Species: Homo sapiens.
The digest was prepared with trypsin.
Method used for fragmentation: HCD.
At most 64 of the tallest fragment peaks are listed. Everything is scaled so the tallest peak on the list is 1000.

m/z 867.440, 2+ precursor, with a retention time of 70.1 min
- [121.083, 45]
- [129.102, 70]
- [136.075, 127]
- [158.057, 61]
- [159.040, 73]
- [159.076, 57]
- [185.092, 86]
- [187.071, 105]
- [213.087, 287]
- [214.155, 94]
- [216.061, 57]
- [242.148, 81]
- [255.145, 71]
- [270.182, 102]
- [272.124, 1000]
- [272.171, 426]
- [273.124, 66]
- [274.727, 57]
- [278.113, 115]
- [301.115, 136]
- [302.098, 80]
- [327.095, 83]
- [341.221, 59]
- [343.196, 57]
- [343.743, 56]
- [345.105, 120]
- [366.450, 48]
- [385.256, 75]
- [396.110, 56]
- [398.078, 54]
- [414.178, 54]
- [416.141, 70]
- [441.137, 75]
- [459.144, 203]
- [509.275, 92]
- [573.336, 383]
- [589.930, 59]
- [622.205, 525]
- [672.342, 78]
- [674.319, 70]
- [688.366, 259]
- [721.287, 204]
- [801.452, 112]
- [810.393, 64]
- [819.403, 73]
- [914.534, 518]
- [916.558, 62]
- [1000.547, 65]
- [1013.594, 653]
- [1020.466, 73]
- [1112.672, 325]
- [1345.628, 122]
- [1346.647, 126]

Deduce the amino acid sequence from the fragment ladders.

Precursor record: m/z 867.440 | charge 2+ | neutral mass 1732.865 Da.

In the y series, reading runs from the C-terminus and begins at water plus a proton (19.018):
y2 272.171: +253.153 = a gap (could be P + R, in either order)
y3 385.256: +113.085 = L/I
y5 573.336: +188.080 = a gap (could be G + M, or S + T, in either order)
y6 688.366: +115.030 = D
y7 801.452: +113.086 = L/I
y8 914.534: +113.082 = L/I
y9 1013.594: +99.060 = V
y10 1112.672: +99.078 = V
MH+ exceeds the last y ion by 621.20, corresponding to a gap, not read here

From the N-terminus, the b series, with one proton (1.007) as its origin:
b1 159.040: +158.033 = D with the terminal +43.01
b2 216.061: +57.021 = G
b3 345.105: +129.044 = E
b4 459.144: +114.039 = N
b5 622.205: +163.061 = Y
b6 721.287: +99.082 = V

Together the steps give [Carbamyl]-DGENYVVLLD<188.080>L<253.153>, with each open stretch written as its mass. Mass does not tell L from I, so L stands for either.

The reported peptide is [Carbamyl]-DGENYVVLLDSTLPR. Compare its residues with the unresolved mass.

ST accounts for the 188.080 gap (calc. 188.080).
PR accounts for the 253.153 gap (calc. 253.154).
Total: 1732.863 Da calculated, 1732.865 Da from the precursor.

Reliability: 99%
Peak labels:
136.075,imm(Y)
159.040,b1
159.076,int(GE-CO)
187.071,int(GE)
216.061,b2
255.145,y2-NH3
272.171,y2
278.113,int(NY)
301.115,int(GEN)
327.095,b3-H2O
345.105,b3
385.256,y3
441.137,b4-H2O
459.144,b4
573.336,y5
622.205,b5
688.366,y6
721.287,b6
801.452,y7
914.534,y8
1013.594,y9
1112.672,y10